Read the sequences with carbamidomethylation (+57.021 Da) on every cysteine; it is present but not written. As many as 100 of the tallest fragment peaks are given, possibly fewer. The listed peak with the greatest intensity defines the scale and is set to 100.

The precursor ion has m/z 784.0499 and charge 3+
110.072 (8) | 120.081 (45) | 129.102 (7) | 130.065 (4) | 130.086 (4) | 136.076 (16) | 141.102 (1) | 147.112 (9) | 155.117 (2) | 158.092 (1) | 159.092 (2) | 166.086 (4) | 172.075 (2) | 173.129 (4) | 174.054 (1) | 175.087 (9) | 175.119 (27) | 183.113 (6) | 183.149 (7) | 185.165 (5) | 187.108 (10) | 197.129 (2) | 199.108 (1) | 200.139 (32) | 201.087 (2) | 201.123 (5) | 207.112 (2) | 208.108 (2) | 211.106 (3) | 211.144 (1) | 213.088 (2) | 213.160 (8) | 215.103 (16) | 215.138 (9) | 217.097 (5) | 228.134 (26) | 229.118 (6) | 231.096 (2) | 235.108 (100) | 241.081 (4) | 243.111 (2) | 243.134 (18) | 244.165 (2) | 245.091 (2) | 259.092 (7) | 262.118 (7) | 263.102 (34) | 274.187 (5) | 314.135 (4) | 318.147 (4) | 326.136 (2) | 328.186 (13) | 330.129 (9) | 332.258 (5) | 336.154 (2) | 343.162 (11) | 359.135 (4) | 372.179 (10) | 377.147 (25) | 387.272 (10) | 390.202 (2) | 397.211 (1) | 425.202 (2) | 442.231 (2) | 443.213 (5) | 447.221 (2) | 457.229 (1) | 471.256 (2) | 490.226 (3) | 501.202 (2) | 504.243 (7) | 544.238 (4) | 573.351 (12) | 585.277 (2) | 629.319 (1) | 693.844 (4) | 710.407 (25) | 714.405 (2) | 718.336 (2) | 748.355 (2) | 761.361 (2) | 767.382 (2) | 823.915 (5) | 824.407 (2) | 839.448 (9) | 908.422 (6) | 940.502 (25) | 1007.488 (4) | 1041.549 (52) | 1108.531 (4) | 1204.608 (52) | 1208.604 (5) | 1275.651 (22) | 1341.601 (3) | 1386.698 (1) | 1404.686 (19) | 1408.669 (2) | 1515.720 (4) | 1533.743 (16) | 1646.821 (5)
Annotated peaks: 175.119: y(1), 274.187: y(2), 387.272: y(3), 573.351: y(4), 710.407: y(5), 839.448: y(6), 940.502: y(7), 1041.549: y(8), 1204.608: y(9), 1275.651: y(10), 1404.686: y(11), 1533.743: y(12), 1646.821: y(13), 823.915: y(13)++, 263.102: b(2), 377.147: b(3), 490.226: b(4), 158.092: y(1)-NH3, 629.319: y(10)-H2O++, 1386.698: y(11)-H2O, 693.844: y(11)-H2O++, 1515.720: y(12)-H2O, 245.091: b(2)-H2O, 359.135: b(3)-H2O, 235.108: a(2), 185.165: int VL-CO, 187.108: int DV-CO, 200.139: int NL-CO, 201.087: int EA, 201.123: int LD-CO, 213.088: int TE-H2O, 213.160: int VL, 215.103: int DV, 215.138: int LE-CO, 228.134: int NL, 229.118: int LD, 231.096: int TE, 241.081: int EE-H2O, 243.134: int LE, 259.092: int EE, 262.118: int FN, 318.147: int AYT-H2O, 328.186: int LDV, 330.129: int EEA, 336.154: int AYT, 343.162: int NLD, 372.179: int LEE, 442.231: int NLDV, 443.213: int LEEA, 457.229: int DVLE, 110.072: Imm-H, 120.081: Imm-F, 136.076: Imm-Y, 159.092: Imm-W
Putative IDs:
#1 DFNLDVLEEAYTTEHWLVR [99%]
Mods: none; Elemental formula: C107H156N26O34; Theoretical neutral mass: 2349.1277 Da; Error: +0.1 ppm; Explained intensity: 84%; Backbone bonds with an ion: 16 of 18; Neutral mass: 2349.128 Da

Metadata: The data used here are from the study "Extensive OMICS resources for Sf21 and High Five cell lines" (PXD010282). The study covers Spodoptera frugiperda and Trichoplusia ni. Sample conditions: strain: Sf21; material: cells; extract: tryptic peptides, high pH reversed-phase prefractionated; method: MaxQuant Andromeda peak list, HCD FTMS. Proteolysis was carried out with trypsin. Where isotope peaks gave a fragment's charge, it was converted to its singly charged m/z.